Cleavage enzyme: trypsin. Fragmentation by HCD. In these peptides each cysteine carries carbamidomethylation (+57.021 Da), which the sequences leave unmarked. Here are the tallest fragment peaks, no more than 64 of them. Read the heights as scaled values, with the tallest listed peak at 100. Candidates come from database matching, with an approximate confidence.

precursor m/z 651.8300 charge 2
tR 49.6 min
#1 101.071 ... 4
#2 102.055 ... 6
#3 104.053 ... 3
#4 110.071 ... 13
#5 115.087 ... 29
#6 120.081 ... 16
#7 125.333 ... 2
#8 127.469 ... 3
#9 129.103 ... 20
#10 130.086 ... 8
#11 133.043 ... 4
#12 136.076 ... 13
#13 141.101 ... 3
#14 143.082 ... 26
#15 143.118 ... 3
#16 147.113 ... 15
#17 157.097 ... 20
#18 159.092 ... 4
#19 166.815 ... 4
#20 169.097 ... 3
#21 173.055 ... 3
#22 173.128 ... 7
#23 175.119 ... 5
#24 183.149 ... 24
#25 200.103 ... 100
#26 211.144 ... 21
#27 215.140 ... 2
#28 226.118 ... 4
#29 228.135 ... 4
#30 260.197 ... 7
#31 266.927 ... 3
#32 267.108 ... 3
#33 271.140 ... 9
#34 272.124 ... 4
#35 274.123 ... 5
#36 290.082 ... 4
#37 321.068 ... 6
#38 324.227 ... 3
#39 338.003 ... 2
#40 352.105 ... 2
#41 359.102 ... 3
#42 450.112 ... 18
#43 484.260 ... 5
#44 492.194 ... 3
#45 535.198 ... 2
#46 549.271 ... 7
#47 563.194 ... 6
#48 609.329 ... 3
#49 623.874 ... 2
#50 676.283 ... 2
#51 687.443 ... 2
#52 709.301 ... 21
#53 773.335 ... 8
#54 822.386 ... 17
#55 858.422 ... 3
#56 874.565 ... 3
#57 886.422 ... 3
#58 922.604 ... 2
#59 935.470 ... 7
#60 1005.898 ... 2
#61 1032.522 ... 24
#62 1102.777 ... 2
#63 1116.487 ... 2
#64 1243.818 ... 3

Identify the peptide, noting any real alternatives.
{"[+43.0058]-VGAPLICCEIK": "99%"}

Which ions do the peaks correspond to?
102.055 = imm E, 115.087 = a(1), 129.103 = y(1)-H2O, 130.086 = y(1)-NH3, 133.043 = imm C(cam), 141.101 = internal AP-CO, 143.082 = b(1), 147.113 = y(1), 169.097 = internal AP, 183.149 = internal PL-CO, 200.103 = b(2), 211.144 = internal PL, 226.118 = internal GAP, 260.197 = y(2), 271.140 = b(3), 274.123 = internal IC, 290.082 = internal CE, 321.068 = internal CC, 324.227 = internal PLI, 450.112 = internal CCE, 484.260 = internal PLIC, 549.271 = y(4), 563.194 = internal ICCE, 709.301 = y(5), 773.335 = internal PLICCE, 822.386 = y(6), 935.470 = y(7), 1032.522 = y(8)

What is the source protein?
Long-chain-fatty-acid--CoA ligase 4 (ACSL4, O60488), residues 488 to 498.

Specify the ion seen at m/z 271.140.
The identity of the m/z 271.140 peak is b(3): the first 3 residues (VGA), charge 1+.

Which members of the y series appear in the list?
y1, y2, y4, y5, y6, y7 and y8.